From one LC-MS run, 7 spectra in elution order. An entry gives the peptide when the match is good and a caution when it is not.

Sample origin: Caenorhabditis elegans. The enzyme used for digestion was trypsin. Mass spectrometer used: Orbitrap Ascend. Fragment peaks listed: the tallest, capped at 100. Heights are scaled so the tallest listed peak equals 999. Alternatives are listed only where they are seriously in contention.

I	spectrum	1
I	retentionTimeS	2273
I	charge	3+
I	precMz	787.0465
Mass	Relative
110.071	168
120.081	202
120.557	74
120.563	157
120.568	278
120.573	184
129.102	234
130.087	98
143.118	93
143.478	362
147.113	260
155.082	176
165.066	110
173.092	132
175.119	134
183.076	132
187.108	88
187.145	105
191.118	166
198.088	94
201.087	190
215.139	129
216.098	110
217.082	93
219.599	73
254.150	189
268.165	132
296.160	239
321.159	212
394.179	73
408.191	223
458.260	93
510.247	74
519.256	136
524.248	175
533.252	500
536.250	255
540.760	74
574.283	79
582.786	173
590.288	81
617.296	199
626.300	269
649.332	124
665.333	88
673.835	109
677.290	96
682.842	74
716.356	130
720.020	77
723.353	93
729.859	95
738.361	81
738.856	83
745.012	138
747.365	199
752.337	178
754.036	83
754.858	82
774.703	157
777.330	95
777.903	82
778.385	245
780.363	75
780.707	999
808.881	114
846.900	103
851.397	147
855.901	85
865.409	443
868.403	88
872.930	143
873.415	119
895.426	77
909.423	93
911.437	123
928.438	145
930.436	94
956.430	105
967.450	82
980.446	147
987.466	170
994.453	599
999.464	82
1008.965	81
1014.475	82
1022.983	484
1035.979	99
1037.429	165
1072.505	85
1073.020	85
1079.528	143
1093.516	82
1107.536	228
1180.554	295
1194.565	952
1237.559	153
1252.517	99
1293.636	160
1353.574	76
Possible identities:
* GTIANDKGEH(+57.02)VSIESEIQSC(+57.02)K, less likely
* GTIANDK(+57.02)GEHVSIESEIQSC(+57.02)K, less likely
* (+57.02)-GTIANDKGEHVSIESEIQSC(+57.02)K, less likely
Positional isomers that this scan does not fully resolve.
Ion assignments (top candidate):
110.071 imm H
129.102 y(1)-H2O
130.087 y(1)-NH3
147.113 y(1)
254.150 b(3)-H2O
394.179 y(3)
540.760 b(10)²⁺
590.288 b(11)²⁺
617.296 y(5)-H2O
754.858 b(14)²⁺
851.397 y(7)
868.403 b(9)-H2O
980.446 y(8)
1008.965 y(17)²⁺
1035.979 y(18)-NH3²⁺
1093.516 y(9)
1180.554 y(10)

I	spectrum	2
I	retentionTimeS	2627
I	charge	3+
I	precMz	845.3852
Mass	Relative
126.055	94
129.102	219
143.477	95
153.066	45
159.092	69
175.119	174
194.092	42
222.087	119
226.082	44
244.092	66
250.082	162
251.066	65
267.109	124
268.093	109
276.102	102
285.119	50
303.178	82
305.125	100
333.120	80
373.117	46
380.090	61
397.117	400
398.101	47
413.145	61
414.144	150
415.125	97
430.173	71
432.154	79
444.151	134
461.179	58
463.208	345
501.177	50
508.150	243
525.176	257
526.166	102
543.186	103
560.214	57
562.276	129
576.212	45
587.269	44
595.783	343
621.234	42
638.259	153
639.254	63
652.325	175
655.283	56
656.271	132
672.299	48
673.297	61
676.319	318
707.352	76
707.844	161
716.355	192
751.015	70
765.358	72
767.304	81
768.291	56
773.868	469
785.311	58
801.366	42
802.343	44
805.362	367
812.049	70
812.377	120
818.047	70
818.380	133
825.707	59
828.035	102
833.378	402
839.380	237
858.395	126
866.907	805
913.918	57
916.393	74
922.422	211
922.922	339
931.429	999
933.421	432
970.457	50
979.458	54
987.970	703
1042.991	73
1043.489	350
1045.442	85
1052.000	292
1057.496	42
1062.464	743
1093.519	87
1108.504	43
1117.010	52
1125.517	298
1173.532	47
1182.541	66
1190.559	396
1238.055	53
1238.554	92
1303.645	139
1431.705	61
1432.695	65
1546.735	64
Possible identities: unassigned

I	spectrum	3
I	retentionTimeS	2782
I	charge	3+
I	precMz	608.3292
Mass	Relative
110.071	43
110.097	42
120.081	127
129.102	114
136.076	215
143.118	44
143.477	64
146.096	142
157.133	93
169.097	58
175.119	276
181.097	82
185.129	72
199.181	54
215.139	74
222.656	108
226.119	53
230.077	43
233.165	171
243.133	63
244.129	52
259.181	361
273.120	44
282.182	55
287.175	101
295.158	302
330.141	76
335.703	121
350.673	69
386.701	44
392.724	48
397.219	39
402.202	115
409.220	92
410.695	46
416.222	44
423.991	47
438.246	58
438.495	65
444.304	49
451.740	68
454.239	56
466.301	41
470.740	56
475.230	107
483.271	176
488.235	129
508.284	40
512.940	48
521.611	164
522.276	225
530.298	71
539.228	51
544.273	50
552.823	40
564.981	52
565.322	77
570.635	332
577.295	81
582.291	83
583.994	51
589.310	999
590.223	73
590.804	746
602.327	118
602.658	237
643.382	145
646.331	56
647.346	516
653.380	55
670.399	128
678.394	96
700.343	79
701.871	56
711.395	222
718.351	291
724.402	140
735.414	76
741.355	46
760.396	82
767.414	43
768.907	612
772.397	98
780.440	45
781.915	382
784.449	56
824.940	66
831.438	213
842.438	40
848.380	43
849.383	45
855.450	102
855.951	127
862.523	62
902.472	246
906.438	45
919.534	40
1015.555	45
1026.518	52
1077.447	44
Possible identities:
* (+26.02)-LFDKIHC(+57.02)VNPEIRR, more likely than not
Ion assignments:
110.071 imm H
120.081 imm F
175.119 y(1)
215.139 int(EI-CO)
222.656 y(3)²⁺
243.133 int(EI)
244.129 int(DK)
259.181 a(2)
287.175 b(2)
335.703 y(5)²⁺
392.724 y(6)²⁺
402.202 b(3)
444.304 y(3)
470.740 b(7)²⁺
512.940 y(12)³⁺
522.276 y(8)²⁺
530.298 b(4)
577.295 b(9)²⁺
582.291 y(9)-NH3²⁺
590.804 y(9)²⁺
602.327 precursor-H2O³⁺
602.658 precursor-NH3³⁺
643.382 b(5)
647.346 y(10)²⁺
653.380 y(5)-NH3
670.399 y(5)
711.395 y(11)²⁺
760.396 y(12)-NH3²⁺
767.414 y(6)-NH3
768.907 y(12)²⁺
780.440 b(6)
784.449 y(6)
824.940 b(13)²⁺
842.438 y(13)²⁺
1026.518 y(8)-NH3

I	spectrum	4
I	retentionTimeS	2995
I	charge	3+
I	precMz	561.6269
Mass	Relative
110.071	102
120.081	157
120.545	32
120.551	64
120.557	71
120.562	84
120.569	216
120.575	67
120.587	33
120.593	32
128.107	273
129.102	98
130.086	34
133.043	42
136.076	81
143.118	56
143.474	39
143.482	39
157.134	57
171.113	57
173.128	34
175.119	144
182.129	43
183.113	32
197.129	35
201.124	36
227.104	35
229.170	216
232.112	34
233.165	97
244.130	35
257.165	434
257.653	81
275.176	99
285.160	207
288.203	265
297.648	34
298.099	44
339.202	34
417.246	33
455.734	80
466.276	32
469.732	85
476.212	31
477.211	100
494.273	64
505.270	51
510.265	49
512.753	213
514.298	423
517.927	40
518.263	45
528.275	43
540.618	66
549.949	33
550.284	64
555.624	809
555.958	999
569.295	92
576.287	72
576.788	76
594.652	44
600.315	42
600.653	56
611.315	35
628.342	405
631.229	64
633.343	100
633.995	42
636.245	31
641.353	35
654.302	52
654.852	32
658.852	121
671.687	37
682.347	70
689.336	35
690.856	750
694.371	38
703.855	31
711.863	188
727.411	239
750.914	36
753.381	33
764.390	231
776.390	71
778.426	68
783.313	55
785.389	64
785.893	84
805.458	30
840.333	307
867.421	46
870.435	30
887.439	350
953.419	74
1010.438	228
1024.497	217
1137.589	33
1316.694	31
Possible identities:
* (+42.01)-LFDKIHC(+57.02)VNPEIR, highly likely
Elemental formula: C75H119N21O21S
Calculated monoisotopic mass: 1681.8610 Da
Precursor error: -1.3 ppm
From protein: Chromosome condensation protein dpy-27 (dpy-27, P48996)
Ion assignments:
110.071 imm H
120.081 imm F
128.107 a(1)
133.043 imm C(cam)
175.119 y(1)
227.104 int(PE)
244.130 int(DK)
257.653 y(4)²⁺
275.176 a(2)
285.160 b(2)-H2O
288.203 y(2)
298.099 int(HC(+57.02))
417.246 y(3)
469.732 b(7)-H2O²⁺
494.273 int(DKIH)
512.753 y(8)²⁺
514.298 y(4)
528.275 b(8)²⁺
555.624 precursor-H2O³⁺
555.958 precursor-H2O³⁺ isotope
569.295 y(9)²⁺
576.287 b(9)-H2O²⁺
576.788 b(9)-H2O²⁺ isotope
611.315 y(5)-NH3
628.342 y(5)
633.343 y(10)²⁺
682.347 y(11)-NH3²⁺
689.336 b(11)-H2O²⁺
690.856 y(11)²⁺
727.411 y(6)
764.390 y(12)²⁺
778.426 b(6)-H2O
887.439 y(7)
1024.497 y(8)
1137.589 y(9)

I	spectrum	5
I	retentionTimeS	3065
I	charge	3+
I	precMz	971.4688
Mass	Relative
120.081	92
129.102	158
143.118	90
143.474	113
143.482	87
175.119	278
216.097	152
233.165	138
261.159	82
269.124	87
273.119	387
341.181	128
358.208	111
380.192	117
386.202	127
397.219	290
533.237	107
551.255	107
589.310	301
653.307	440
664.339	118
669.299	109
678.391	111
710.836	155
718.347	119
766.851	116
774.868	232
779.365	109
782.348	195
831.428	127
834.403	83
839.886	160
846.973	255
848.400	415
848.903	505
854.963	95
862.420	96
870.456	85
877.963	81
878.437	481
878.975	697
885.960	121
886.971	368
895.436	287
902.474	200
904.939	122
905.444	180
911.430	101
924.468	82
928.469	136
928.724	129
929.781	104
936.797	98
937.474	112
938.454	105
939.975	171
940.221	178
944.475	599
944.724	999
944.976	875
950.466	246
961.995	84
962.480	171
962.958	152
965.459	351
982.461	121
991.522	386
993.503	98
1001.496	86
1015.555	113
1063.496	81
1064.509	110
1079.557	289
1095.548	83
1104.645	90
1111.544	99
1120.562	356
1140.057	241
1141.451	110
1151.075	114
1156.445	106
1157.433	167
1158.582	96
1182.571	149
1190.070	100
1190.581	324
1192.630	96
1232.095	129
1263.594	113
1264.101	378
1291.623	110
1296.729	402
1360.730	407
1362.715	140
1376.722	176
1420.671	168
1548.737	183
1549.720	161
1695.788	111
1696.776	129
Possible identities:
* TNGIM(+15.99)TGGYNDPGNKPALIALEPM(+31.99)YAR, highly likely
Elemental formula: C125H198N34O42S2
Calculated monoisotopic mass: 2911.3844 Da
Precursor error: +0.0 ppm
From protein: Mitotic chromosome and X-chromosome-associated protein mix-1 (mix-1, Q09591)
Ion assignments:
175.119 y(1)
216.097 b(2)
269.124 int(PGN)
273.119 b(3)
358.208 a(4)
386.202 b(4)
397.219 int(PGNK)
533.237 b(5)
669.299 y(5)
877.963 y(16)-H2O²⁺
886.971 y(16)²⁺
911.430 y(7)
944.475 y(17)²⁺
944.976 y(17)²⁺ isotope
965.459 precursor-H2O³⁺
982.461 y(8)
1095.548 y(9)
1111.544 y(20)²⁺
1140.057 y(21)²⁺
1190.581 y(22)²⁺
1232.095 y(23)-CH4SO²⁺
1264.101 y(23)²⁺
1376.722 y(12)

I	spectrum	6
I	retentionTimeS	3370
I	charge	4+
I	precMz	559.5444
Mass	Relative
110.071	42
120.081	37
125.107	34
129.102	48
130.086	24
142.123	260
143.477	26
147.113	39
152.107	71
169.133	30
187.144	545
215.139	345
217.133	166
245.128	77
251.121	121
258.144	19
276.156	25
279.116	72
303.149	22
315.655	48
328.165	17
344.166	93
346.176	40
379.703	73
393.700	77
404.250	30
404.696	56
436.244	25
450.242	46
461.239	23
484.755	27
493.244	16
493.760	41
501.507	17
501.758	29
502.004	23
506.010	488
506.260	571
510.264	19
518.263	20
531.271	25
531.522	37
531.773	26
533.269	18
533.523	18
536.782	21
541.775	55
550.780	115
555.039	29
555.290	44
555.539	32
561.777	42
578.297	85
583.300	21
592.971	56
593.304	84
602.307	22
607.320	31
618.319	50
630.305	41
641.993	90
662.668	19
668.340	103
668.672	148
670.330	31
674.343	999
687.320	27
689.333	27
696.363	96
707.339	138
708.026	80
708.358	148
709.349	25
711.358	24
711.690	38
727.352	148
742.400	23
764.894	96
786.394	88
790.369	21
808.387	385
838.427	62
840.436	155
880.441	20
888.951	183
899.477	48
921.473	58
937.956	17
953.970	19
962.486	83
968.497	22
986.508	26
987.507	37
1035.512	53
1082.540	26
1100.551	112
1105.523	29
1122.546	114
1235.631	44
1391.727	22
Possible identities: no confident match

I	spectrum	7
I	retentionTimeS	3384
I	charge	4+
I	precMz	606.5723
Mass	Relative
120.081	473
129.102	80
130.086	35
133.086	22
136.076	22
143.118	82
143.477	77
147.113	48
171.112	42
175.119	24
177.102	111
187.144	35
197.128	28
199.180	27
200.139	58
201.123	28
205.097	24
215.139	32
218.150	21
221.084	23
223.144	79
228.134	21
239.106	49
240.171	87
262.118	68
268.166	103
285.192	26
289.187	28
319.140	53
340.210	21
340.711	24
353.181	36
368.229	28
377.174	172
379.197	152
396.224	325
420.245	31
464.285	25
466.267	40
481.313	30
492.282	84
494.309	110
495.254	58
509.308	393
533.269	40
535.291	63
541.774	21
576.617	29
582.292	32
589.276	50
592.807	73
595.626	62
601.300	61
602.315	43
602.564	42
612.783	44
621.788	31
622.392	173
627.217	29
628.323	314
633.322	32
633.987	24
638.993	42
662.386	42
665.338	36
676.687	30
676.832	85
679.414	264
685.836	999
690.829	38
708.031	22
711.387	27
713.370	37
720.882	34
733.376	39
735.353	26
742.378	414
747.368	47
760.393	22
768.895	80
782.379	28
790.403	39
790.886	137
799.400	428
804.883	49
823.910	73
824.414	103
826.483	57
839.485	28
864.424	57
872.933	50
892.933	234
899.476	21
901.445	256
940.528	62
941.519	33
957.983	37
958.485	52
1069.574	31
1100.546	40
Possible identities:
* (+26.02)-QLQLLGFNIDADTEKREHAAK, highly likely
Calculated monoisotopic mass: 2422.2605 Da
Precursor error: -0.2 ppm
From protein: Mitotic chromosome and X-chromosome-associated protein mix-1 (mix-1, Q09591)
Ion assignments:
120.081 imm F
129.102 y(1)-H2O
130.086 y(1)-NH3
143.118 int(LG-CO)
147.113 y(1)
171.112 int(LG)
177.102 int(GF-CO)
200.139 y(2)-H2O
201.123 y(2)-NH3
205.097 int(GF)
218.150 y(2)
228.134 int(NI)
240.171 a(2)
262.118 int(FN)
268.166 b(2)
289.187 y(3)
319.140 int(GFN)
368.229 a(3)
379.197 b(3)-NH3
396.224 b(3)
420.245 y(7)²⁺
481.313 a(4)
492.282 b(4)-NH3
495.254 y(13)³⁺
509.308 b(4)
533.269 y(14)³⁺
535.291 y(9)²⁺
582.292 y(15)³⁺
592.807 y(10)²⁺
601.300 y(16)³⁺
602.315 precursor-NH3⁴⁺
602.564 precursor-NH3⁴⁺ isotope
622.392 b(5)
628.323 y(11)²⁺
638.993 y(17)³⁺
662.386 b(6)-NH3
676.687 y(18)³⁺
676.832 y(12)-H2O²⁺
679.414 b(6)
685.836 y(12)²⁺
711.387 y(6)
733.376 y(13)-H2O²⁺
742.378 y(13)²⁺
790.886 y(14)-NH3²⁺
799.400 y(14)²⁺
826.483 b(7)
839.485 y(7)
864.424 y(15)-NH3²⁺
872.933 y(15)²⁺
892.933 y(16)-NH3²⁺
901.445 y(16)²⁺
940.528 b(8)
957.983 y(17)²⁺
958.485 y(17)²⁺ isotope
1069.574 y(9)